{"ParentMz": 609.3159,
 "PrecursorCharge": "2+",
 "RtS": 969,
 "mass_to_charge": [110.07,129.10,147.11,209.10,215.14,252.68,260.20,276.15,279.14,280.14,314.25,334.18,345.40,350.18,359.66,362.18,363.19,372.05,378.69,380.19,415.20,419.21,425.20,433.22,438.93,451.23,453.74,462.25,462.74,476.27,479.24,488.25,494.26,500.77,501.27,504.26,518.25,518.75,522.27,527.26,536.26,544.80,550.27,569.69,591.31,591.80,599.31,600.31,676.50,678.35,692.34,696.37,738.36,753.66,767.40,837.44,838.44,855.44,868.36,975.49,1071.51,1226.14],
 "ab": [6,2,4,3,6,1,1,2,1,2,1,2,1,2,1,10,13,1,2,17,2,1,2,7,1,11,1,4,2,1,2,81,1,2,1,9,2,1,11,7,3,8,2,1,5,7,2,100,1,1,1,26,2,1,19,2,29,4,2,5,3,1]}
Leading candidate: EIHAAPHVSEK (prob. 99%)
Modifications: none
Theoretical neutral mass: 1216.6200 Da
Order taken from the database: none
Fragment ions: [(147.11, "y1"), (276.15, "y2"), (363.19, "y3"), (462.25, "y4"), (599.31, "y5"), (696.37, "y6"), (767.40, "y7"), (838.44, "y8"), (975.49, "y9"), (488.25, "y9++"), (544.80, "y10++"), (380.19, "b3"), (451.23, "b4"), (522.27, "b5"), (378.69, "b7++"), (855.44, "b8"), (1071.51, "b10"), (536.26, "b10++"), (129.10, "y1-H2O"), (678.35, "y6-H2O"), (479.24, "y9-H2O++"), (362.18, "b3-H2O"), (433.22, "b4-H2O"), (504.26, "b5-H2O"), (738.36, "b7-H2O"), (837.44, "b8-H2O"), (462.74, "b9-H2O++"), (527.26, "b10-H2O++"), (215.14, "a2"), (600.31, "p-H2O++"), (209.10, "internal HA"), (280.14, "internal HAA"), (334.18, "internal PHV"), (110.07, "imm. H")]

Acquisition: Sample conditions: run type: standard. MS/MS fragmentation: HCD. These are synthetic peptides, not a digest.